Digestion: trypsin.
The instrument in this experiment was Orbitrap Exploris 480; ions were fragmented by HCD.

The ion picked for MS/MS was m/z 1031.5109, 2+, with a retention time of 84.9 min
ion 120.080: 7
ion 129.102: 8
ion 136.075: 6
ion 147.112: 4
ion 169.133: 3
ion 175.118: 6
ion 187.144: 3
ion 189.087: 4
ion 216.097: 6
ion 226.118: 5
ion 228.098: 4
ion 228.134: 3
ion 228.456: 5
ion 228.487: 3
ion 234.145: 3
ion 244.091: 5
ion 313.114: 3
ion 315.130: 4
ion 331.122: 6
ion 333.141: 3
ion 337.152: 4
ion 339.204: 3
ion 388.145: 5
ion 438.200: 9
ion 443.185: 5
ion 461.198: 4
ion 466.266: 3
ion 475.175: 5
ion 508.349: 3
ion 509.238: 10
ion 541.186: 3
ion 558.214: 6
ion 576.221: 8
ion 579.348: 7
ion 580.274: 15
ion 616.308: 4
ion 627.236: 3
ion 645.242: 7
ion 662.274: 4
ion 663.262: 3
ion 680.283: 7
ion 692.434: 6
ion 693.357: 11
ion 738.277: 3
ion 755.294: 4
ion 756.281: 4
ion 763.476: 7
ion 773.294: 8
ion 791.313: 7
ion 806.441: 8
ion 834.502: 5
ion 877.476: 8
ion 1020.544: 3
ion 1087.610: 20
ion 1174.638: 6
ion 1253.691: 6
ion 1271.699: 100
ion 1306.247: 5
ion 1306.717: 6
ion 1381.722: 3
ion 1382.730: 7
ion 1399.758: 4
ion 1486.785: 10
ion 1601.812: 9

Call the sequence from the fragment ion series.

Precursor neutral mass is 2061.007 Da (m/z 1031.5109, charge state 2+).

y series, read from the C-terminus, beginning at water plus a proton (19.018):
y1 147.112: +128.094 = K
y2 234.145: +87.033 = S
y3 337.152: +103.007 = C
y4 438.200: +101.048 = T
y5 509.238: +71.038 = A
y6 580.274: +71.036 = A
y7 693.357: +113.083 = L/I
y8 806.441: +113.084 = L/I
y9 877.476: +71.035 = A
y11 1087.610: +210.134 = tentatively L/I + P, order unknown
y12 1174.638: +87.028 = S
y13 1271.699: +97.061 = P
y14 1399.758: +128.059 = Q
y15 1486.785: +87.027 = S
y16 1601.812: +115.027 = D
Taking the last y ion from MH+ leaves 460.20 = residues left unassigned

b ions read from the N-terminal end; the starting point is a proton (1.007):
b2 189.087: +188.080 = tentatively G + M, or S + T, order unknown
b4 333.141: +144.054 = tentatively G + S, order unknown
b5 461.198: +128.057 = Q
b6 576.221: +115.023 = D
b7 663.262: +87.041 = S
b8 791.313: +128.051 = Q

These singly charged ions give only part of the sequence: <gap 188.080><gap 144.054>QDSQPS<gap 210.134>ALLAATCSK. L stands for leucine or isoleucine, which have the same mass.

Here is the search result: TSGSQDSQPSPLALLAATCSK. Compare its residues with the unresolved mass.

TS accounts for the 188.080 gap (calc. 188.080).
GS accounts for the 144.054 gap (calc. 144.053).
PL accounts for the 210.134 gap (calc. 210.137).
The peptide's calculated mass is 2061.005 Da.

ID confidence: 99%
Labelled peaks: [(1271.699, "y13"), (1087.610, "y11"), (580.274, "y6"), (693.357, "y7"), (509.238, "y5"), (1486.785, "y15"), (438.200, "y4"), (1601.812, "y16"), (806.441, "y8"), (877.476, "y9"), (773.294, "b8-H2O"), (129.102, "y1-H2O"), (576.221, "b6"), (1382.730, "y14-NH3"), (791.313, "b8"), (579.348, "internal PSPLAL"), (645.242, "b7-H2O"), (558.214, "b6-H2O"), (331.122, "internal SQD"), (216.097, "internal SQ"), (1174.638, "y12"), (1253.691, "y13-H2O"), (244.091, "internal QD"), (388.145, "internal GSQD"), (226.118, "internal QP"), (443.185, "b5-H2O"), (337.152, "y3"), (1399.758, "y14"), (461.198, "b5"), (228.098, "b3-H2O"), (315.130, "b4-H2O"), (147.112, "y1"), (189.087, "b2"), (663.262, "b7"), (234.145, "y2"), (333.141, "b4"), (466.266, "internal PSPLA"), (313.114, "internal SQD-H2O"), (508.349, "internal PLALL")]